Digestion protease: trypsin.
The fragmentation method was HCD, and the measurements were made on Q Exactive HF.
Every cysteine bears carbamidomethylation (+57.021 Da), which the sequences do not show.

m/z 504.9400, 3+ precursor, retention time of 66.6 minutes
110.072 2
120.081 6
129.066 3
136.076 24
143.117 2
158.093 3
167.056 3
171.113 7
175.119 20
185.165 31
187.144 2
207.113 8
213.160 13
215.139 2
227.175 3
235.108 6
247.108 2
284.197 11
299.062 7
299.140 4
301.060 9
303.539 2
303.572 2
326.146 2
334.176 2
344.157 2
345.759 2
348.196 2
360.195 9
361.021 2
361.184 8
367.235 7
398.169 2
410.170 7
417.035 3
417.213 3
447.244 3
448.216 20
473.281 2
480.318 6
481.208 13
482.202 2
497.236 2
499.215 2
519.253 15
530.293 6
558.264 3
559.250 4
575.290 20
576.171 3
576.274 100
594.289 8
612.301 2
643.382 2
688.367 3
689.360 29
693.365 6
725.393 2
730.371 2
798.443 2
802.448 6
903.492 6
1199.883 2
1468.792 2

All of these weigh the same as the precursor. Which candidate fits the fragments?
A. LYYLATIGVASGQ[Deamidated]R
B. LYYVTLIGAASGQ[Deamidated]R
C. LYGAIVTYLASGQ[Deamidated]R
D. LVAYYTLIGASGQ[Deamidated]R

D - LVAYYTLIGASGQ[Deamidated]R. Tally of matched b and y ions: 5 for A, 4 for B, 5 for C and 10 for D.

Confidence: very high
Fragment assignments:
576.274	y6
185.165	a2
689.360	y7
136.076	immonium Y
175.119	y1
448.216	y4
519.253	y5
213.160	b2
284.197	b3
361.184	y3
207.113	int AY-CO
171.113	int VA
235.108	int AY
802.448	y8
903.492	y9
693.365	b6-H2O
559.250	y6-NH3
558.264	y6-H2O
129.066	int GA
158.093	y1-NH3
227.175	int LI
334.176	int VAY
398.169	int AYY
215.139	int TL
143.117	int VA-CO
344.157	y3-NH3
187.144	int TL-CO